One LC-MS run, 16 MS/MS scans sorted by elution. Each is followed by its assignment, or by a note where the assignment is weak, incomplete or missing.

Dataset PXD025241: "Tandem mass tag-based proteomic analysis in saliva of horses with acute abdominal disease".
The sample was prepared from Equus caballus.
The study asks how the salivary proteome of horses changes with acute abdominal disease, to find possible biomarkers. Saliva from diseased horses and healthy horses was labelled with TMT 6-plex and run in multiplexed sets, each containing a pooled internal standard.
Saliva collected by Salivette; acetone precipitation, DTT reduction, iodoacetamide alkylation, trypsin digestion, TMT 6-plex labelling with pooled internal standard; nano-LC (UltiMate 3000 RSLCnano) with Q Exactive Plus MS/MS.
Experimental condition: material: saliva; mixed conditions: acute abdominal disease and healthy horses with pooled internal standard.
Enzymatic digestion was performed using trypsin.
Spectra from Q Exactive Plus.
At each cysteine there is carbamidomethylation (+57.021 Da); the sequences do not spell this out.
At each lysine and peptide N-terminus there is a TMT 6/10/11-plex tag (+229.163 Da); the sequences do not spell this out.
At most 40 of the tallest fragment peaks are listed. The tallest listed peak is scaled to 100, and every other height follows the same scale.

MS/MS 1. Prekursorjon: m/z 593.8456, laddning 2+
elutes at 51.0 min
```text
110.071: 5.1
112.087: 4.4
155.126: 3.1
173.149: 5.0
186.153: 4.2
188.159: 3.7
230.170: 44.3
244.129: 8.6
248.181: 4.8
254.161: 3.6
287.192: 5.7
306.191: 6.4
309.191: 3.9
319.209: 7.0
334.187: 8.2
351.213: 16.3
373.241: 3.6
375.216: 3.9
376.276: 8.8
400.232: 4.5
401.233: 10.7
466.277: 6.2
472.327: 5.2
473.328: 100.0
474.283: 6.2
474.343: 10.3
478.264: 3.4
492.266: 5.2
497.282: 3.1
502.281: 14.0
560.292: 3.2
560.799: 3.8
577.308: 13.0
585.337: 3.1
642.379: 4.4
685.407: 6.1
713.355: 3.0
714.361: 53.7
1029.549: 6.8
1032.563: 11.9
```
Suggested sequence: GNTPDPK [95%]
Theoretical neutral mass: 1185.6759 Da; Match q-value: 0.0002; Peptide ends: one end was not made by the enzyme; Residues whose order the peaks leave open: P4-D5
Assignments:
ion	m/z
whole tag	230.170
b1	287.192
a2	373.241
y1	376.276
b2	401.233
y2	473.328
a3	474.283
b3	502.281
y4	685.407
b5	714.361

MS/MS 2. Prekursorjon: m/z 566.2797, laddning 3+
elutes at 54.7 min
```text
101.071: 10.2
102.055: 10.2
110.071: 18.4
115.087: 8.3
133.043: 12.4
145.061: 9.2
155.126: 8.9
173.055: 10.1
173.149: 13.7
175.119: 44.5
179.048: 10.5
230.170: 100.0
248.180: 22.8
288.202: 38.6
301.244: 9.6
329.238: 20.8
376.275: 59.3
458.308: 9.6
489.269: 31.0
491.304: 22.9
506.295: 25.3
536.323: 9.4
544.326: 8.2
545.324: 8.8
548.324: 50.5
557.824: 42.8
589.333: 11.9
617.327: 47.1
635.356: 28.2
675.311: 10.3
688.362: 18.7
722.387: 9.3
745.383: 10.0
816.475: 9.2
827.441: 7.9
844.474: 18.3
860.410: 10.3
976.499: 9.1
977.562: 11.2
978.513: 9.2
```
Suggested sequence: VCQAGDDSSGDK [99%]
Theoretical neutral mass: 1695.8140 Da; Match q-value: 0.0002; Peptide ends: one end was not made by the enzyme; Residues whose order the peaks leave open: none
Assignments:
ion	m/z
Q immonium	101.071
C(cam) immonium	133.043
whole tag	230.170
a1	301.244
b1	329.238
y1	376.275
b2	489.269
y2	491.304
y3	548.324
a3	589.333
b3	617.327
y4	635.356
b4	688.362
y5	722.387
b5	745.383
b6	860.410

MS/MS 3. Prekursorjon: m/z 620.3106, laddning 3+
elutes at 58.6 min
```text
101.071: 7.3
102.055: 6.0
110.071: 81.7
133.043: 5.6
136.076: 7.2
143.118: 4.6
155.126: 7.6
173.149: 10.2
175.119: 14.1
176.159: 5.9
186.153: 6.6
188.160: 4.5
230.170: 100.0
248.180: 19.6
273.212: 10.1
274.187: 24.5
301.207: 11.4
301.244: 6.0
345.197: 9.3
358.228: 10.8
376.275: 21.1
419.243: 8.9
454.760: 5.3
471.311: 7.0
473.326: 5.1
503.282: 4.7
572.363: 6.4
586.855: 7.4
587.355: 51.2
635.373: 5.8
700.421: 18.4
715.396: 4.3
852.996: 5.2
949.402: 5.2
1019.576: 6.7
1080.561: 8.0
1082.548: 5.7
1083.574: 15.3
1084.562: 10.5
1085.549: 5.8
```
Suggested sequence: QLTQHAVEGDCDVR picked at isotope +2 [99%]
Theoretical neutral mass: 1855.9050 Da; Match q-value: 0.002; Residues whose order the peaks leave open: V7-D12
Assignments:
ion	m/z
Q immonium	101.071
E immonium	102.055
H immonium	110.071
C(cam) immonium	133.043
y1	175.119
whole tag	230.170
y2	274.187
b1	358.228
b5^2+	419.243
b6^2+	454.760
b2	471.311
b3	572.363
b4	700.421
y8	949.402

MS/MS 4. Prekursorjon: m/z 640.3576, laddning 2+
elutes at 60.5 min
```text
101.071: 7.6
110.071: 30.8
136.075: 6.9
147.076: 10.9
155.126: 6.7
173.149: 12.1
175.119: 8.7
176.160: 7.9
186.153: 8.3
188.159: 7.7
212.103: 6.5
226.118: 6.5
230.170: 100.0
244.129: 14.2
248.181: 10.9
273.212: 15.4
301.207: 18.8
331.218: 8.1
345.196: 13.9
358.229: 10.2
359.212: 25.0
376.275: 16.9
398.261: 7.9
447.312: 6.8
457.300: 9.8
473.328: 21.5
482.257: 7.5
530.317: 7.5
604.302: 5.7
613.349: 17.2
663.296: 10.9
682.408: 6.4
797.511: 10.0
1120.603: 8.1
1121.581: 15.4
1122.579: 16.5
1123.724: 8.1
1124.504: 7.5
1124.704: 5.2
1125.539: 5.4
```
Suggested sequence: CSADIAGK [50%] or none of these [50%]
Assignments:
ion	m/z
whole tag	230.170
y1	376.275
b4	663.296

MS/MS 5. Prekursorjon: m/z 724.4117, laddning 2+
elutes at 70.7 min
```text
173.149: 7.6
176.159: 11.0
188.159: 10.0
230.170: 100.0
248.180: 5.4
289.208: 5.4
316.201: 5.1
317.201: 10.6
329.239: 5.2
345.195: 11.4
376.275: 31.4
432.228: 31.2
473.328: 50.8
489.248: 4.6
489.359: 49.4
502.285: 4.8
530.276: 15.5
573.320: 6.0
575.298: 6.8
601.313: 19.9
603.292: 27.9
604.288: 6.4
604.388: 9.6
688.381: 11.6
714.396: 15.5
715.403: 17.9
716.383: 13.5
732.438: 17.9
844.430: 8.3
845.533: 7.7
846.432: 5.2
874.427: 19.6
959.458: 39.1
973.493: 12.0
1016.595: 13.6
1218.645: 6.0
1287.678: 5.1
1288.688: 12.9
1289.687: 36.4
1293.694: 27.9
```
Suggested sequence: DGQAICVPK picked at isotope +2 [90%]
Theoretical neutral mass: 1444.8114 Da; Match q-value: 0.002; Residues whose order the peaks leave open: G2-Q3
Assignments:
ion	m/z
whole tag	230.170
a1	317.201
b1	345.195
y1	376.275
y2	473.328
a3	502.285
b3	530.276
a4	573.320
b4	601.313
b5	714.396
y4-17	715.403
a6	846.432
b6	874.427
b7	973.493

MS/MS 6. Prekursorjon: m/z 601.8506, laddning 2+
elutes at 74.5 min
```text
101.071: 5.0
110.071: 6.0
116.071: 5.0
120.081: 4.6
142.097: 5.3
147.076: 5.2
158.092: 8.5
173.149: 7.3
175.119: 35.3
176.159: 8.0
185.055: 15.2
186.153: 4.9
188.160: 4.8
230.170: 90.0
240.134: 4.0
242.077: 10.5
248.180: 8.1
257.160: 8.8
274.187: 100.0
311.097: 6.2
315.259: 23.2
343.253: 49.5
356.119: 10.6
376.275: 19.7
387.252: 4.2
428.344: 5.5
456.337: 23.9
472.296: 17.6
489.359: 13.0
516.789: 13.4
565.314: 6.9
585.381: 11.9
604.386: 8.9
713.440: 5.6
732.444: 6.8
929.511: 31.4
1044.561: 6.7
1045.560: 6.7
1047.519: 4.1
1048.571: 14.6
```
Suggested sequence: LELQTDVR [99%]
Theoretical neutral mass: 1201.6869 Da; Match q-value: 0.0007; Peptide ends: one end was not made by the enzyme; Residues whose order the peaks leave open: T5-D6
Assignments:
ion	m/z
Q immonium	101.071
y1-17	158.092
y1	175.119
whole tag	230.170
y2-17	257.160
y2	274.187
a1	315.259
b1	343.253
b2	472.296
b3	585.381
b4	713.440
b6	929.511

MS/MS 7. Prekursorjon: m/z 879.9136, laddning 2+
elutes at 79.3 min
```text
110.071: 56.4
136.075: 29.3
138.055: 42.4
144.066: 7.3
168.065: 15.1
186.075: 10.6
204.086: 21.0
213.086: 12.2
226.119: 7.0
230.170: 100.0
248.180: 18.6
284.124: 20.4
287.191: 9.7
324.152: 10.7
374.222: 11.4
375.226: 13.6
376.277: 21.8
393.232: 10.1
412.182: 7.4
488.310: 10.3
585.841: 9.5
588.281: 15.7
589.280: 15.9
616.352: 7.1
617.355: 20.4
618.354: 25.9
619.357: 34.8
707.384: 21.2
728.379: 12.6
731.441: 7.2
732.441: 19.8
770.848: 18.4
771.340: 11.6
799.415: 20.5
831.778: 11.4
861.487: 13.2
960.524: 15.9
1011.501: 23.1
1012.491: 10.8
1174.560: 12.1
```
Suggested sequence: YFSTAPDYHNDVT [99%]
Theoretical neutral mass: 1757.8100 Da; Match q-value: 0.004; Peptide ends: one end was not made by the enzyme; Residues whose order the peaks leave open: F2-T4, P6-D7, H9-D11, V12-T13
Assignments:
ion	m/z
H immonium	110.071
Y immonium	136.075
whole tag	230.170
int(APD)	284.124
b1	393.232
b4	728.379
b11^2+	770.848
b5	799.415
b7	1011.501
b8	1174.560

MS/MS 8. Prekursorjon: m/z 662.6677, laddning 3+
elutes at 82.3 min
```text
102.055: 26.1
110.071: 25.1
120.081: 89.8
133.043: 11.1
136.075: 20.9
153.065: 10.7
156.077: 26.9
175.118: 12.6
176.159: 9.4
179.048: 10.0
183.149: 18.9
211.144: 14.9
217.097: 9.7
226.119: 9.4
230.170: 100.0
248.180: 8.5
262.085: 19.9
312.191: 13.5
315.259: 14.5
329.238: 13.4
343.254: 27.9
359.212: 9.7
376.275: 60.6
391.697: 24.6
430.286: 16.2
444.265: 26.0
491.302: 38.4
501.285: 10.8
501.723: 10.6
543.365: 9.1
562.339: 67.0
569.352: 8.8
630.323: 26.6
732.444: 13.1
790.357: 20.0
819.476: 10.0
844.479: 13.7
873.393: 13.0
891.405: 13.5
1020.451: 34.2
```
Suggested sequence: VN[+0.9840]GECTEFSAVADK [99%]
Theoretical neutral mass: 1984.9818 Da; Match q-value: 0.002; Residues whose order the peaks leave open: A10-V11
Assignments:
ion	m/z
E immonium	102.055
F immonium	120.081
C(cam) immonium	133.043
whole tag	230.170
int(CT)	262.085
b1	329.238
y1	376.275
b2	444.265
y2	491.302
b3	501.285
y3	562.339
b4	630.323
y5	732.444
b5	790.357
y6	819.476
b6-18	873.393
b6	891.405
b7	1020.451

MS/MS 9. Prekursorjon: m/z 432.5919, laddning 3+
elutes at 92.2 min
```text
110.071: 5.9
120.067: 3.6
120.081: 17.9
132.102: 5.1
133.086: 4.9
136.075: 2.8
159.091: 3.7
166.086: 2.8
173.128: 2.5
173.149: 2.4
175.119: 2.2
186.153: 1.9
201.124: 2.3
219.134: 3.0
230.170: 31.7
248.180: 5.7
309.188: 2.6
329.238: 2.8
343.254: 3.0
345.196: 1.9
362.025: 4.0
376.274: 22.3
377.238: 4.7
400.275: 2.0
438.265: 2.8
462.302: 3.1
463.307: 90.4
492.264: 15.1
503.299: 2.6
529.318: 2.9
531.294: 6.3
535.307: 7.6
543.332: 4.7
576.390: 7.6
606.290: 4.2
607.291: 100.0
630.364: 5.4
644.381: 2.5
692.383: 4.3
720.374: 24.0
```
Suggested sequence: FDDLISK [99%]
Theoretical neutral mass: 1294.7538 Da; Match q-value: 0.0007; Peptide ends: one end was not made by the enzyme; Residues whose order the peaks leave open: none
Assignments:
ion	m/z
F immonium	120.081
int(IS-28)	173.128
int(IS)	201.124
whole tag	230.170
y1	376.274
b1	377.238
y2	463.307
b2	492.264
y3	576.390
b3	607.291
a4	692.383
b4	720.374

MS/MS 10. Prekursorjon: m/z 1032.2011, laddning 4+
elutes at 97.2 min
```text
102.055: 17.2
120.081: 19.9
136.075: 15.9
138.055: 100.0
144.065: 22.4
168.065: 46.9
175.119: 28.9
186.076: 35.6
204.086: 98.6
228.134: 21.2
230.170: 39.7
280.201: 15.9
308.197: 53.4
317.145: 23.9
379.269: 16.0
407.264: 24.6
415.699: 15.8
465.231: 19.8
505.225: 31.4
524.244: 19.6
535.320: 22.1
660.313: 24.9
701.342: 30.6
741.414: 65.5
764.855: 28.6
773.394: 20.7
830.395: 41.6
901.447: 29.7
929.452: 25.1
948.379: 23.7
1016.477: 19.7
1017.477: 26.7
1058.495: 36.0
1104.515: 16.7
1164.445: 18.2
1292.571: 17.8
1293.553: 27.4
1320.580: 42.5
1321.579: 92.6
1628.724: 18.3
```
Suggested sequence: CDPVEVELDNQVVTASQSNICDEESETCYAYDR picked at isotope +1 [80%] or CDPVEVELDNQVVTASQSN[+0.9840]ICDEESETCYAYDR [5%] or none of these [15%]
Assignments for the leading candidate:
ion	m/z
E immonium	102.055
Y immonium	136.075
y1	175.119
whole tag	230.170
b2	505.225
y4	524.244
b4	701.342
b5	830.395
b6	929.452
y7	948.379
b7	1058.495
y9	1164.445

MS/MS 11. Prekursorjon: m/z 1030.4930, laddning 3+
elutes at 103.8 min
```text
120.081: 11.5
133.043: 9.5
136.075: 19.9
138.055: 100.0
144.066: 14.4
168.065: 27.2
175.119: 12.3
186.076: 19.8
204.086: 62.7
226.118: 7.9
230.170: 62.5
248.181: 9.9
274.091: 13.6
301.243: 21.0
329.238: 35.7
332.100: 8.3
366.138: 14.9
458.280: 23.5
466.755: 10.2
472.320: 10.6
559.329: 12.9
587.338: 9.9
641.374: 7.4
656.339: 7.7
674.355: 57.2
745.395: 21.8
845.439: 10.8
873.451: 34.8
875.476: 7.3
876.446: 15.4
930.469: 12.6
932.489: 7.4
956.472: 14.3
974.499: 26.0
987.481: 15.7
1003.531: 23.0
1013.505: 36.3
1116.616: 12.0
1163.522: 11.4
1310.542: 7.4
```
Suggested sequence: VPQSYAGALCGLCGNFNGDSSDDLALR picked at isotope +3 [85%] or none of these [15%]
Theoretical neutral mass: 3085.4436 Da; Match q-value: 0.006; Residues whose order the peaks leave open: P2-S4, Y5-A6, C10-D19, S20-D22, L24-L26
Assignments:
ion	m/z
F immonium	120.081
C(cam) immonium	133.043
Y immonium	136.075
y1	175.119
whole tag	230.170
a1	301.243
b1	329.238
int(CGN)	332.100
y4	472.320
y5	587.338
b4	641.374
b6	875.476
y8	876.446
b7	932.489
b8	1003.531
b9	1116.616

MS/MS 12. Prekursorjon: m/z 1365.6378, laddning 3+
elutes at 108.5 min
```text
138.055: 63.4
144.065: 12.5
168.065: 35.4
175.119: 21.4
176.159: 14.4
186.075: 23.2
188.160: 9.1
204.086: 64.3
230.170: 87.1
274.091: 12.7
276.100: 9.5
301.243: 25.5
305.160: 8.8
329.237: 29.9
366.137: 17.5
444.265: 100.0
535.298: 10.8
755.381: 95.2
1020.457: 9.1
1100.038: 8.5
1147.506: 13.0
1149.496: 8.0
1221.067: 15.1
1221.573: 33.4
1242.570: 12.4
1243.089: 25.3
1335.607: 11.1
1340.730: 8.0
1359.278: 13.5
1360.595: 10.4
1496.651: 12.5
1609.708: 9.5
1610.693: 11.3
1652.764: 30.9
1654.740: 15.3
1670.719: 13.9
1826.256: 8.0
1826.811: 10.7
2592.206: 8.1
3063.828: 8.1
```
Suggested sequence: VN[+0.9840]GECTEFSAVADKTEEDGVYSVNYDGYNVFR picked at isotope +1 [90%]
Theoretical neutral mass: 4092.8941 Da; Residues whose order the peaks leave open: G3-E7, F8-V11, A12-D13, K14-D18, G19-V20, Y21-V23, N24-D26, G27-Y28, N29-F31
Assignments:
ion	m/z
y1	175.119
whole tag	230.170
a1	301.243
y2-17	305.160
b1	329.237
b2	444.265
y4	535.298
y6	755.381
b7	1020.457
y9	1147.506
b8-18	1149.496
b18^2+	1221.573
y21^2+	1335.607
precursor-18^3+	1359.278
y12	1496.651
b13	1610.693
y14	1652.764

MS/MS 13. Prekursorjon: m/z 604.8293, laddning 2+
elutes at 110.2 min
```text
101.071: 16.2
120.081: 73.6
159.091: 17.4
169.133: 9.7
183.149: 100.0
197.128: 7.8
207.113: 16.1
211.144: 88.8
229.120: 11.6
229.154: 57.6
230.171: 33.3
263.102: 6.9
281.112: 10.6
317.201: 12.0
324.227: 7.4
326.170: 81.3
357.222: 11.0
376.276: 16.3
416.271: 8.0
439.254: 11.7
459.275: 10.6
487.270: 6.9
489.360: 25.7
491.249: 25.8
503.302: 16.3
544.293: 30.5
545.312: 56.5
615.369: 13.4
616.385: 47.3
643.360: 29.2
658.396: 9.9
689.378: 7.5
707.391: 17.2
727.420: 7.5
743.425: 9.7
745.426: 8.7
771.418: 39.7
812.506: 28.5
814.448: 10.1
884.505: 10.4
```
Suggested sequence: GATFTWSPL [40%] or none of these [60%]
Assignments:
ion	m/z
F immonium	120.081
W immonium	159.091
y2-18	211.144
y2	229.154
whole tag	230.171
b3	459.275
b5-18	689.378
b5	707.391

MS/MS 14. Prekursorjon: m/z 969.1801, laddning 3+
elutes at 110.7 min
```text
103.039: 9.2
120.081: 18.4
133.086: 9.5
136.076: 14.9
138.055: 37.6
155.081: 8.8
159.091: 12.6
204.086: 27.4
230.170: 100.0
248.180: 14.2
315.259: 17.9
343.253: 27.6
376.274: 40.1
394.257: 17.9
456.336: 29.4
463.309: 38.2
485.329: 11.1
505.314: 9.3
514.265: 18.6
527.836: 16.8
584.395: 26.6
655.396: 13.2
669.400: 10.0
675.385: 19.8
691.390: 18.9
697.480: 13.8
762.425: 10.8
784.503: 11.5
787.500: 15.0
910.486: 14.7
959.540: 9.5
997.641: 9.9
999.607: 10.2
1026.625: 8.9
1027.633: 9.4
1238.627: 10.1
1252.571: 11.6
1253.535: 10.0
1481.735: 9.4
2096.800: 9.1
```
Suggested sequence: KAEPLGPWSQVEGMEDWEK picked at isotope +2 [90%]
Theoretical neutral mass: 2902.5144 Da; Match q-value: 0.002; Residues whose order the peaks leave open: K1-E3, P4-L5, P7-W8, S9-V11, E12-D16
Assignments:
ion	m/z
W immonium	159.091
whole tag	230.170
y1	376.274
b3^2+	394.257
y2	505.314
b6^2+	527.836
b8^2+	669.400
y3	691.390
b3	787.500
b5	997.641
y8	1252.571

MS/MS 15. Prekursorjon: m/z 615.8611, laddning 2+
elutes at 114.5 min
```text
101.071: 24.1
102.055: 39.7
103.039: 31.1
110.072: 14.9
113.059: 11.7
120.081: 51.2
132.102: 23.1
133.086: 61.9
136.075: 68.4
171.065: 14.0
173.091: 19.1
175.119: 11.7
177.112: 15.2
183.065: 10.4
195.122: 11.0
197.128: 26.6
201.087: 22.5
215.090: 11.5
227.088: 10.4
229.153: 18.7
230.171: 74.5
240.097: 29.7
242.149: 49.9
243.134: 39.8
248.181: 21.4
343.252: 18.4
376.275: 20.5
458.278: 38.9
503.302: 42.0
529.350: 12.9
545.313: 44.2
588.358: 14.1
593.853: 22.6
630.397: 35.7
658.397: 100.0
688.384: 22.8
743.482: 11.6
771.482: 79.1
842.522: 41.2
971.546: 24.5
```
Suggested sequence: LDSLLAEQL [99%]
Theoretical neutral mass: 1229.7070 Da; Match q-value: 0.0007; Peptide ends: one end was not made by the enzyme; Residues whose order the peaks leave open: none
Assignments:
ion	m/z
Q immonium	101.071
E immonium	102.055
y1	132.102
whole tag	230.171
y2-18	242.149
y2-17	243.134
b1	343.252
b2	458.278
b3	545.313
b4	658.397
a5	743.482
b5	771.482
b6	842.522
b7	971.546

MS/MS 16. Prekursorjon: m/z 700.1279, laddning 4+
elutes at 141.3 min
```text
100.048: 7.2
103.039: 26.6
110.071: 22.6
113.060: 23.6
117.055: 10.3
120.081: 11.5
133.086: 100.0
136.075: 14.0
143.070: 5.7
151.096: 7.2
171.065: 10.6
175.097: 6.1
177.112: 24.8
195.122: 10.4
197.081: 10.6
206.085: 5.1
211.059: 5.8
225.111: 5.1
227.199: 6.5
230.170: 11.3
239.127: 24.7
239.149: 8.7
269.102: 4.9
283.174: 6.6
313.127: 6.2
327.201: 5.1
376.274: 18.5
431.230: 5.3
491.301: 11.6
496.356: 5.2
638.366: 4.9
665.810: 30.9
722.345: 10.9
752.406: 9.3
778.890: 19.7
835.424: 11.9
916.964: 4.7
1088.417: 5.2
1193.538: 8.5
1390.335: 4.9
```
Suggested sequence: ISEFENDEHIILYLVNFDK picked at isotope +1 [99%]
Theoretical neutral mass: 2795.4787 Da; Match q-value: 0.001; Residues whose order the peaks leave open: I1-E5, N6-E8, L12-Y13, L14-V15
Assignments:
ion	m/z
H immonium	110.071
F immonium	120.081
Y immonium	136.075
whole tag	230.170
int(LVN)	327.201
y1	376.274
y2	491.301
y3	638.366
b9^2+	665.810
b10^2+	722.345
y4	752.406
b11^2+	778.890
b5	835.424
b13^2+	916.964
b8	1193.538